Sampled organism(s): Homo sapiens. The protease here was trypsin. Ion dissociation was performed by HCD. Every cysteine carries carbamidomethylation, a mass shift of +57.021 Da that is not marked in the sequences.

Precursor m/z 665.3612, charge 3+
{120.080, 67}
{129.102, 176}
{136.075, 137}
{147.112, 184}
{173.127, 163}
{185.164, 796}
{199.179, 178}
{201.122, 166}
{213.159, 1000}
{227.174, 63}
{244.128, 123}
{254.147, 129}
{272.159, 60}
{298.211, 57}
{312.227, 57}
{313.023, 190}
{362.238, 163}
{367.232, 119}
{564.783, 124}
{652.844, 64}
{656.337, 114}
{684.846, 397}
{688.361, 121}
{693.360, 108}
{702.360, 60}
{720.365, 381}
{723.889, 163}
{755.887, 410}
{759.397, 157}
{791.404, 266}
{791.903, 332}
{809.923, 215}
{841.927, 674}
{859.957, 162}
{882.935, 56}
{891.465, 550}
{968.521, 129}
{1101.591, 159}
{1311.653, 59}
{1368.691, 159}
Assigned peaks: 120.080 Imm-F, 129.102 y1-H2O, 147.112 y1, 173.127 int. VT-CO, 185.164 a2, 201.122 int. VT, 213.159 b2, 244.128 int. TAA, 254.147 int. VTA-H2O, 272.159 int. VTA, 312.227 b3, 362.238 y3, 652.844 y13-CH4SO²⁺, 656.337 y12²⁺, 684.846 y13²⁺, 720.365 y14²⁺, 723.889 y15-CH4SO²⁺, 755.887 y15²⁺, 791.404 y16²⁺, 791.903 y16²⁺ 13C, 809.923 y17-CH4SO²⁺, 841.927 y17²⁺, 891.465 y18²⁺, 968.521 y8, 1368.691 y13
Matches: {"VLVTAAAGGTGQFAM[+15.9949]QLSKK": "99%"}
Chemical formula: C87H148N24O27S; Bonds covered: 10 of 19; Protein: Prostaglandin reductase 3 (PTGR3, Q8N4Q0); Protein positions: 176-195; Taxon: Homo sapiens; Precursor neutral mass: 1993.062 Da; Order not shown by the fragments: V1-L2, G9-Q12, F13-L17, S18-K19